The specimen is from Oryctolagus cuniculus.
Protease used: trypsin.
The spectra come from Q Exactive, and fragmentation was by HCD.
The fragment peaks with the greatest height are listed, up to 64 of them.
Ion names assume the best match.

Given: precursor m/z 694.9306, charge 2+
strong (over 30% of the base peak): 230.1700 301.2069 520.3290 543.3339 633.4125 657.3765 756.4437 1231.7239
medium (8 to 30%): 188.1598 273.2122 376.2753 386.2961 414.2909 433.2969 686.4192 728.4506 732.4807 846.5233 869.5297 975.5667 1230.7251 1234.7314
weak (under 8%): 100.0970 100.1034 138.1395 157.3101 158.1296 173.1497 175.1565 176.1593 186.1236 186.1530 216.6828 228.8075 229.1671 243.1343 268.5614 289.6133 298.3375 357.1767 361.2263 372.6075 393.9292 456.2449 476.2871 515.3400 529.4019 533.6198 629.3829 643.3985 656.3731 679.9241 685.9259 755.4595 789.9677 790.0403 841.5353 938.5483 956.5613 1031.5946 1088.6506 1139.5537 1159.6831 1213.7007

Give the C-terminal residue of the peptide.
Lysine, written K.

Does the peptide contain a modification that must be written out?
Yes, the peptide has a TMT 6/10/11-plex tag on the N-terminus and a TMT 6/10/11-plex tag on K9.

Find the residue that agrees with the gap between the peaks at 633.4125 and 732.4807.
Delta = 99.0682; match: valine (V) (residue mass 99.0684).

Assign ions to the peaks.
376.2753 y1 | 433.2969 y2 | 520.3290 y3 | 633.4125 y4 | 732.4807 y5 | 846.5233 y6 | 975.5667 y7 | 1088.6506 y8 | 301.2069 b1 | 414.2909 b2 | 543.3339 b3 | 657.3765 b4 | 756.4437 b5 | 869.5297 b6 | 956.5613 b7 | 938.5483 b7-H2O | 273.2122 a1 | 386.2961 a2 | 515.3400 a3 | 629.3829 a4 | 728.4506 a5 | 841.5353 a6 | 685.9259 p-H2O++ | 686.4192 p-NH3++ | 243.1343 internal LE | 357.1767 internal LEN | 456.2449 internal LENV | 230.1700 intact tag

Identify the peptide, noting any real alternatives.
{"(+229.16)-ALENVLSGK(+229.16)": "99%"}